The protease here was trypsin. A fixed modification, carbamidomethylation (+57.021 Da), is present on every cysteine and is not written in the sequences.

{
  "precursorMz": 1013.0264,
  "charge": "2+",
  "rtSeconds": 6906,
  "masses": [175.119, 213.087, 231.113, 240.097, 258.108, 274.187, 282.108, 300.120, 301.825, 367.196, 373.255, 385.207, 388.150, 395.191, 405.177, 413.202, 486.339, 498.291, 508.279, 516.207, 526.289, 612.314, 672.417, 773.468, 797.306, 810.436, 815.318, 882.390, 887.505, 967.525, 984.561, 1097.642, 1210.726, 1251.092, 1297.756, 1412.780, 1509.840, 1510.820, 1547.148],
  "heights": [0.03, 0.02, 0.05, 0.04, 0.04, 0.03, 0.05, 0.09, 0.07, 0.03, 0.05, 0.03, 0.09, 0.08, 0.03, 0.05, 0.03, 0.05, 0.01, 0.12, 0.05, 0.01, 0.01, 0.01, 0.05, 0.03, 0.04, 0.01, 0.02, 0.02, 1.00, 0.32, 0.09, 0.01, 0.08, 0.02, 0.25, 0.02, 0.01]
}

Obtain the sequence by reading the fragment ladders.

Taking the precursor at m/z 1013.0264 with its charge of 2+, we get a neutral mass of 2024.038 Da.

y series, reading in from the C-terminus, initial value water plus a proton (19.018):
y1 175.119: +156.101 = R
y2 274.187: +99.068 = V
y3 373.255: +99.068 = V
y4 486.339: +113.084 = L/I
y5 672.417: +186.078 = W
y6 773.468: +101.051 = T
y7 887.505: +114.037 = N
y8 984.561: +97.056 = P
y9 1097.642: +113.081 = L/I
y10 1210.726: +113.084 = L/I
y11 1297.756: +87.030 = S
y12 1412.780: +115.024 = D
y13 1509.840: +97.060 = P
Mass difference, last y ion to MH+: 515.21 = a stretch that the mass alone does not identify

For the b series, read from the N-terminus and start from a proton (1.007):
b(n) 388.150: +387.143 = a stretch that the mass alone does not identify
b(n) 516.207: +128.057 = Q
b(n) 815.318: +299.111 = a stretch that the mass alone does not identify

These singly charged ions give only part of the sequence: <387.143>QPDSLLPNTWLVVR. L is written for L/I.

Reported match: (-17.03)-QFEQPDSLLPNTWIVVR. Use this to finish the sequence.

(-17.03)-QFE accounts for the 387.143 gap (calc. 387.143).
The whole peptide comes to 2024.037 Da, against 2024.038 measured.

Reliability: 99%
Annotation: 984.561 = y8+ | 1097.642 = y9+ | 1509.840 = y13+ | 516.207 = b4+ | 300.120 = int(PDS) | 1210.726 = y10+ | 388.150 = b3+ | 1297.756 = y11+ | 373.255 = y3+ | 282.108 = int(PDS-H2O) | 231.113 = a2+ | 413.202 = int(PDSL) | 526.289 = int(PDSLL) | 797.306 = b7-H2O+ | 240.097 = int(EQ-H2O) | 258.108 = int(EQ) | 815.318 = b7+ | 486.339 = y4+ | 175.119 = y1+ | 405.177 = int(FEQ) | 274.187 = y2+ | 213.087 = int(PD) | 887.505 = y7+ | 967.525 = y8-NH3+ | 1412.780 = y12+ | 672.417 = y5+ | 612.314 = int(PNTWI) | 773.468 = y6+